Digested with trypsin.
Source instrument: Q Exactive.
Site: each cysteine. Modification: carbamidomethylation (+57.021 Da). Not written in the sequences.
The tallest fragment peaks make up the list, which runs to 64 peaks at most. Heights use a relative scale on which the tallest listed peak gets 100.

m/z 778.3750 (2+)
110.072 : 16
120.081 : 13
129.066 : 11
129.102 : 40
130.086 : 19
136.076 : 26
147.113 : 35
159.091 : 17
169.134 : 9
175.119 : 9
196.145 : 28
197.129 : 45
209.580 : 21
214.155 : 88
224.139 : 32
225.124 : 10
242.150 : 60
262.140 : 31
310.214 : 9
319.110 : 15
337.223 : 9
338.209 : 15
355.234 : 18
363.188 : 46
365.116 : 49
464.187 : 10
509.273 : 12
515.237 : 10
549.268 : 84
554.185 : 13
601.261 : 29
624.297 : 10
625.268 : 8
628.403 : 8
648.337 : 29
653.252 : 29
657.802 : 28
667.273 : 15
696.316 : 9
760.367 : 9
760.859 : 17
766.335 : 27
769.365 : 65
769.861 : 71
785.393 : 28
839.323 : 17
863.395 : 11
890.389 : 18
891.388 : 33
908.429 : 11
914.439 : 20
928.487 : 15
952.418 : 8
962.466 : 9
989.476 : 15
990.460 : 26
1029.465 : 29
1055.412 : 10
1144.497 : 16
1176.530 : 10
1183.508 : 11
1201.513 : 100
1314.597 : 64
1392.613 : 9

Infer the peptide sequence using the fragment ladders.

Precursor neutral mass is 1554.735 Da (m/z 778.3750, charge state 2+).

y-ion series, C-terminus onward, starting at 19.018 (water plus a proton):
y1 147.113: +128.095 = K
y2 262.140: +115.027 = D
y3 363.188: +101.048 = T
y4 549.268: +186.080 = W
y5 648.337: +99.069 = V
y6 785.393: +137.056 = H
y7 914.439: +129.046 = E
y8 1029.465: +115.026 = D
y9 1144.497: +115.032 = D
y10 1201.513: +57.016 = G
y11 1314.597: +113.084 = L/I
Gap between the last y ion and the whole peptide (MH+): 241.15 = a gap consistent with L/I + Q

b ions: N-terminus first, starting mass one proton (1.007):
b2 242.150: +241.143 = a gap consistent with L/I + Q
b3 355.234: +113.084 = L/I

So far the sequence reads (241.143 Da)LGDDEHVWTDK, with masses in place of the unread parts. Mass does not tell L from I, so L stands for either.

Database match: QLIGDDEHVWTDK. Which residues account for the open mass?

241.143 Da is QL, whose residues add up to 241.143.
Whole peptide: calculated 1554.731 Da, measured 1554.735.

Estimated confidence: confident
Marked peaks:
imm H: 110.072
y1-H2O: 129.102
y1-NH3: 130.086
y1: 147.113
imm W: 159.091
a2: 214.155
b2-H2O: 224.139
b2-NH3: 225.124
b2: 242.150
y2: 262.140
b3-H2O: 337.223
b3-NH3: 338.209
b3: 355.234
y3: 363.188
b5-H2O: 509.273
y8(2+): 515.237
y4: 549.268
y10(2+): 601.261
b6-H2O: 624.297
y5: 648.337
y11(2+): 657.802
b12-H2O(2+): 696.316
precursor-H2O(2+): 769.365
precursor-NH3(2+): 769.861
y6: 785.393
b8-NH3: 891.388
y7: 914.439
b9-H2O: 989.476
b9-NH3: 990.460
y8: 1029.465
y9: 1144.497
b10-NH3: 1176.530
y10-H2O: 1183.508
y10: 1201.513
y11: 1314.597
b12-NH3: 1392.613